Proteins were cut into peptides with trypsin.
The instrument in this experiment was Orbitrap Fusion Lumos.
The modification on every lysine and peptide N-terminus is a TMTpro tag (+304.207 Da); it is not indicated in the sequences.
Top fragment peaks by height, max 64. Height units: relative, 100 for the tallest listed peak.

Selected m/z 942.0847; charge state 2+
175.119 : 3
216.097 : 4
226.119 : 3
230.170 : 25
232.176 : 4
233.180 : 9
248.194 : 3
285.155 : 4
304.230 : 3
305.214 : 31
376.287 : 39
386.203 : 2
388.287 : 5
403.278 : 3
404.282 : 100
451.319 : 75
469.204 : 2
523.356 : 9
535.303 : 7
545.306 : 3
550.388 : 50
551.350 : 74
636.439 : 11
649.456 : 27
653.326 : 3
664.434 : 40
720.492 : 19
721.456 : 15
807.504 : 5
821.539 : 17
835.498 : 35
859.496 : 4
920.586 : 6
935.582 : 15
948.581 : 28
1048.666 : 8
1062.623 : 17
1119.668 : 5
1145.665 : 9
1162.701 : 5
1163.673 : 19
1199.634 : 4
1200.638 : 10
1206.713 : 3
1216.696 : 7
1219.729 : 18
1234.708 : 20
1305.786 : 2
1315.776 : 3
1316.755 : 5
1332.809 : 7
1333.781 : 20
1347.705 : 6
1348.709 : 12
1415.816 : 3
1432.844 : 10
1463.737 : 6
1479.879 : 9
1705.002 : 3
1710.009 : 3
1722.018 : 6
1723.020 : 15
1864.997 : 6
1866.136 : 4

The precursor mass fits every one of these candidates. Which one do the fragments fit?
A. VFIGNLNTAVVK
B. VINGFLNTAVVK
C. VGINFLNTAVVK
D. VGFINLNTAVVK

Pick A, VFIGNLNTAVVK. Matched b and y ion counts: 22 for A, 16 for B, 16 for C and 18 for D.

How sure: 0.99
Peak identities: 216.097 [internal NT] | 285.155 [internal IGN] | 305.214 [cleaved tag] | 376.287 [a(1)] | 386.203 [internal NTAV] | 404.282 [b(1)] | 451.319 [y(1)] | 523.356 [a(2)] | 550.388 [y(2)] | 551.350 [b(2)] | 636.439 [a(3)] | 649.456 [y(3)] | 664.434 [b(3)] | 720.492 [y(4)] | 721.456 [b(4)] | 807.504 [a(5)] | 821.539 [y(5)] | 835.498 [b(5)] | 920.586 [a(6)] | 935.582 [y(6)] | 948.581 [b(6)] | 1048.666 [y(7)] | 1062.623 [b(7)] | 1145.665 [b(8)-H2O] | 1162.701 [y(8)] | 1163.673 [b(8)] | 1206.713 [a(9)] | 1216.696 [b(9)-H2O] | 1219.729 [y(9)] | 1234.708 [b(9)] | 1305.786 [a(10)] | 1315.776 [b(10)-H2O] | 1316.755 [b(10)-NH3] | 1332.809 [y(10)] | 1333.781 [b(10)] | 1415.816 [b(11)-NH3] | 1432.844 [b(11)] | 1479.879 [y(11)]